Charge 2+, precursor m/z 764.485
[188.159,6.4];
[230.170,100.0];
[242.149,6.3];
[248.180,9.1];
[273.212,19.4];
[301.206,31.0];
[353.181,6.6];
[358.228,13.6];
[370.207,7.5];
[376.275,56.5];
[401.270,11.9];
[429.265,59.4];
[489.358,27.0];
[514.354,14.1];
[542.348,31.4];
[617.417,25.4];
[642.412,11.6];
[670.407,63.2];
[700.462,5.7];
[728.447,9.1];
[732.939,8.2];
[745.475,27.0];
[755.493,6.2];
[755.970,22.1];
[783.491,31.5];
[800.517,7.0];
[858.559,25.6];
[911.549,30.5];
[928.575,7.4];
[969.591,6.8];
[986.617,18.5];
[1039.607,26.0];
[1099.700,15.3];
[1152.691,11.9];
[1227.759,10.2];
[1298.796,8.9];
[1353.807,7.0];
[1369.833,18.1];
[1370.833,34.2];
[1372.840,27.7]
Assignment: [TMT6plex]-AQLQLQQLK[TMT6plex]
Confidence: 0.99
Mods: a TMT 6/10/11-plex tag on the N-terminus and a TMT 6/10/11-plex tag on K9
Molecular formula: C63[13C]8H124N16[15N]2O18
Calculated monoisotopic mass: 1526.9550 Da
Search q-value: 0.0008
Protein match: Pre-mRNA-splicing factor SPF27 (BCAS2, Q9VAY6)
Protein positions: 143-151
Protein's organism: Drosophila melanogaster
Neutral mass: 1526.955 Da
Order taken from the database: none
Interpreted peaks:
m/z 230.170: tag ion
m/z 242.149: QL internal
m/z 273.212: a1
m/z 301.206: b1
m/z 370.207: QLQ internal
m/z 376.275: y1
m/z 401.270: a2
m/z 429.265: b2
m/z 489.358: y2
m/z 514.354: a3
m/z 542.348: b3
m/z 617.417: y3
m/z 642.412: a4
m/z 670.407: b4
m/z 728.447: y4-NH3
m/z 745.475: y4
m/z 755.493: a5
m/z 755.970: prec-NH3++
m/z 783.491: b5
m/z 858.559: y5
m/z 911.549: b6
m/z 969.591: y6-NH3
m/z 986.617: y6
m/z 1039.607: b7
m/z 1099.700: y7
m/z 1152.691: b8
m/z 1227.759: y8

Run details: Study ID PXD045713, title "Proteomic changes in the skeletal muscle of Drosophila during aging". The sample is from Drosophila melanogaster. Recorded for this sample: run type: fraction series; strain: w1118; material: thorax (skeletal muscle), male; mixed conditions: age 1 week and 8 weeks; fraction: 3. Proteolysis: trypsin. These are HCD spectra acquired on Orbitrap Fusion.